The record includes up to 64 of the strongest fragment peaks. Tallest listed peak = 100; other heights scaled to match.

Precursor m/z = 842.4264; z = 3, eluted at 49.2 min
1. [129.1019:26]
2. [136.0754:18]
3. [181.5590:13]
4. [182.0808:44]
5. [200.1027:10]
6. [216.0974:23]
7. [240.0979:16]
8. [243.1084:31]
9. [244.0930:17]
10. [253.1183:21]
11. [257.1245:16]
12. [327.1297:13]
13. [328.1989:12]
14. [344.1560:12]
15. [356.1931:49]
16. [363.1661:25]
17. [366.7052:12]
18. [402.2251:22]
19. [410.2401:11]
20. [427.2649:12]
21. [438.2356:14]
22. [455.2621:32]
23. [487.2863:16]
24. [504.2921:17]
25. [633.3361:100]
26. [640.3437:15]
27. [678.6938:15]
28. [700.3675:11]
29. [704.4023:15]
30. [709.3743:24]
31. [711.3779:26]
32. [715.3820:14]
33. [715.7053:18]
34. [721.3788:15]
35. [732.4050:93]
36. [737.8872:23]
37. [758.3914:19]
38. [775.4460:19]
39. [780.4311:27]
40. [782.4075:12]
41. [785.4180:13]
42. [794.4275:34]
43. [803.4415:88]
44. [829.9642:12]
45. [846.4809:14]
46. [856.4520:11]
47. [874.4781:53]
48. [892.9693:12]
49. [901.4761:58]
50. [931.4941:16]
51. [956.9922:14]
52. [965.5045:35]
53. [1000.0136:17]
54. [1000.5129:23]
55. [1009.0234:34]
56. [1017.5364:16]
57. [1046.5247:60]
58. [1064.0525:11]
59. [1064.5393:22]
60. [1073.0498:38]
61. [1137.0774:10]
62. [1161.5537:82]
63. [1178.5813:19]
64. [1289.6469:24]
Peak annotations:
136.0754 imm Y
182.0808 y1
200.1027 internal-QA
216.0974 internal-QS
244.0930 internal-DQ
253.1183 y2
257.1245 internal-QQ
344.1560 internal-QSQ
363.1661 y3-H2O
366.7052 b6^2+
402.2251 b7^2+
504.2921 b4
633.3361 b5
700.3675 b13-H2O^2+
709.3743 b13^2+
715.3820 b6-NH3
732.4050 b6
737.8872 b14^2+
775.4460 a7
794.4275 b15^2+
803.4415 b7
846.4809 a8
874.4781 b8
892.9693 b17-NH3^2+
901.4761 b17^2+
931.4941 b9
956.9922 b18-NH3^2+
965.5045 b18^2+
1000.0136 b19-H2O^2+
1000.5129 b19-NH3^2+
1009.0234 b19^2+
1046.5247 b10
1064.0525 b20-H2O^2+
1064.5393 b20-NH3^2+
1073.0498 b20^2+
1137.0774 b21^2+
1161.5537 b11
1289.6469 b12
Leading candidate: RYLAEVAAGDDKKGIVDQSQQAY (prob. 99%)
PTMs: none | Molecular formula: C109H173N31O38 | Share of listed intensity explained: 71% | Bond coverage: 18 of 22 | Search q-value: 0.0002 | From protein: 14-3-3 protein zeta/delta (YWHAZ, P63104) | Protein positions: 127-149 | Measured neutral mass: 2524.257 Da

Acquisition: Sample from Homo sapiens. Proteins were digested with chymotrypsin. Acquisition: HCD on Orbitrap Eclipse.